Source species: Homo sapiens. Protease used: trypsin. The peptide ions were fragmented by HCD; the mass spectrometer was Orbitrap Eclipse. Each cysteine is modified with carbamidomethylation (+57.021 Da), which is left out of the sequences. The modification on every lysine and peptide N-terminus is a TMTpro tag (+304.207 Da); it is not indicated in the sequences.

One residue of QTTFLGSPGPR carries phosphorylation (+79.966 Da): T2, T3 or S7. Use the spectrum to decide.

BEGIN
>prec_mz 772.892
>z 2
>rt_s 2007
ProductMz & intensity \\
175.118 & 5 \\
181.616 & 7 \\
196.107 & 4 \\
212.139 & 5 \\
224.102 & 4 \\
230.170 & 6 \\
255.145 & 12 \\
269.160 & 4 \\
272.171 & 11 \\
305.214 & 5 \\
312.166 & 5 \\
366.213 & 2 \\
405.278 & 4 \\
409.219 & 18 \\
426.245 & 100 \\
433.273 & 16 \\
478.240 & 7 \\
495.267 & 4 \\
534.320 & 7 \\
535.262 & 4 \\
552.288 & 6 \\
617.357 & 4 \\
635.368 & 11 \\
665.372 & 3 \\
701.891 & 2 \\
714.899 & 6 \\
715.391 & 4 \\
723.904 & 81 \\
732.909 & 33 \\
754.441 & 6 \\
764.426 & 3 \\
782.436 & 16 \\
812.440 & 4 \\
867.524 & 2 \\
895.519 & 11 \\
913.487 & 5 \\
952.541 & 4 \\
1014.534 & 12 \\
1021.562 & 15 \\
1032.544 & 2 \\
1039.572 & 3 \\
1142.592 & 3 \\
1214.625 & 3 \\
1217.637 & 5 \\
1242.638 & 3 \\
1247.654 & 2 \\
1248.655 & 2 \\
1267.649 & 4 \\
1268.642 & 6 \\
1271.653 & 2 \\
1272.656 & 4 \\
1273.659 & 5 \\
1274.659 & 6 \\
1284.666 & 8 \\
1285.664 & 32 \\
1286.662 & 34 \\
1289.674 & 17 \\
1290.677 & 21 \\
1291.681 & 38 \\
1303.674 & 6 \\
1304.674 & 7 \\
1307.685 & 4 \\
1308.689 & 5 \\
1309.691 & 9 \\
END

Modification at S7 explains b3 at 635.368, b4 at 782.436 and b5 at 895.519; modification at T3 does not. Judged by b3 at 635.368, b4 at 782.436 and b5 at 895.519, the fit is to S7 and not to T2. S7 is the modified position, so the peptide reads QTTFLGS[+79.9663]PGPR.

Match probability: 99%
Assigned peaks: 175.118 is y1 | 255.145 is y2-NH3 | 272.171 is y2 | 305.214 is cleaved tag | 312.166 is y3-NH3 | 405.278 is a1 | 409.219 is y4-NH3 | 426.245 is y4 | 433.273 is b1 | 495.267 is y5-H3PO4 | 534.320 is b2 | 552.288 is y6-H3PO4 | 617.357 is b3-H2O | 635.368 is b3 | 665.372 is y7-H3PO4 | 723.904 is precursor-H3PO4++ | 754.441 is a4 | 764.426 is b4-H2O | 782.436 is b4 | 812.440 is y8-H3PO4 | 867.524 is a5 | 895.519 is b5 | 913.487 is y9-H3PO4 | 952.541 is b6 | 1014.534 is y10-H3PO4 | 1021.562 is b7-H3PO4